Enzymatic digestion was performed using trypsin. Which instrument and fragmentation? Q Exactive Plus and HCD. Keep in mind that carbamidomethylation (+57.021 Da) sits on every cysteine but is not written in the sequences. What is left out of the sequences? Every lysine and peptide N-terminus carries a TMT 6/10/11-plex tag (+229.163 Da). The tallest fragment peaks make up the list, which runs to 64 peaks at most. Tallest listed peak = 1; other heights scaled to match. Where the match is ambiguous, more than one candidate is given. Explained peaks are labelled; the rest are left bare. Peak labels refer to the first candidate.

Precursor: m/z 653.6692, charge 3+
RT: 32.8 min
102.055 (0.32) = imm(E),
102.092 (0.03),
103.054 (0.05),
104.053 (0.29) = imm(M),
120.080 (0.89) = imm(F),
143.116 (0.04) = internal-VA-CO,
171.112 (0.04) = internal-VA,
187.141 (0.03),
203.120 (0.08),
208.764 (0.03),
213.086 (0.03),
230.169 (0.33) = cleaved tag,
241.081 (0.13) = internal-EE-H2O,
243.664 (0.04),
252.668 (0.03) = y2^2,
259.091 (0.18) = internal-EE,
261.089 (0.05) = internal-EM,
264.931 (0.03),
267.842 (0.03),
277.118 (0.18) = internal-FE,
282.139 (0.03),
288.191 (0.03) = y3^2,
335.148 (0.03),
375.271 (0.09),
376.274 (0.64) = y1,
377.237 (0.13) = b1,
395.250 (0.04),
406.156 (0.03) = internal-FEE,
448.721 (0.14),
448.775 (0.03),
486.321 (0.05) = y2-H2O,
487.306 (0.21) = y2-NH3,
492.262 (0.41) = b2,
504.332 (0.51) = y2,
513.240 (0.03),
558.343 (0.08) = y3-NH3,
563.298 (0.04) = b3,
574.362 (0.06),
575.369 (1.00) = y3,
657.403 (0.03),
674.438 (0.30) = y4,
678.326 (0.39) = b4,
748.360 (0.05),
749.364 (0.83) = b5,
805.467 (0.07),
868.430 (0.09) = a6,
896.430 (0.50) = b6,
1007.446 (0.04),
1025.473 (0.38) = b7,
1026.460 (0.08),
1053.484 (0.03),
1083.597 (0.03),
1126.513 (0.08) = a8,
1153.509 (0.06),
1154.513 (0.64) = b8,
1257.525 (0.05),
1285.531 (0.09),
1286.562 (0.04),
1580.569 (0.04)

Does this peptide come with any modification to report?
Yes, the peptide carries deamidation on N2.

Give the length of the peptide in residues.
The peptide has 13 residues.

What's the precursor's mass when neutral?
1957.986 Da, found by subtracting 1.00728 from the m/z and multiplying the difference by 3.

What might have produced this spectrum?
1. FN(+0.98)ADAFEEMVAQK - 0.99

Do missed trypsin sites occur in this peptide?
It has none.